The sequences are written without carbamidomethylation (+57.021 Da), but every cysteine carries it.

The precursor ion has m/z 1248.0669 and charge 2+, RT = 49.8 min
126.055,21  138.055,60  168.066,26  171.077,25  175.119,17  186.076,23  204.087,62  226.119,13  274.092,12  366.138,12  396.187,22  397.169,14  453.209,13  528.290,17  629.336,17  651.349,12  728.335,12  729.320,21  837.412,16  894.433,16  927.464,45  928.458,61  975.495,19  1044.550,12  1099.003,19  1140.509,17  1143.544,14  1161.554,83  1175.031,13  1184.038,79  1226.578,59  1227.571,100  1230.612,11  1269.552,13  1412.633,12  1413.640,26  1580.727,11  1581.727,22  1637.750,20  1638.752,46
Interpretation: LDEATDSFFQNPDSLHRESMR
Match probability: 35%
Next best: none of these 65%
Measured neutral mass: 2494.119 Da
Fragment annotation: 175.119: y1; 1227.571: y10

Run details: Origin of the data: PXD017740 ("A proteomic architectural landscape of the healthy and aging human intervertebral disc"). The analysed material came from Homo sapiens. Experimental condition: material: intervertebral disc; extract: 4M guanidine hydrochloride extract, tryptic peptides; fraction: high pH reversed-phase fraction 2. For digestion, trypsin was used. MS instrument: Orbitrap Fusion Lumos | fragmentation: HCD.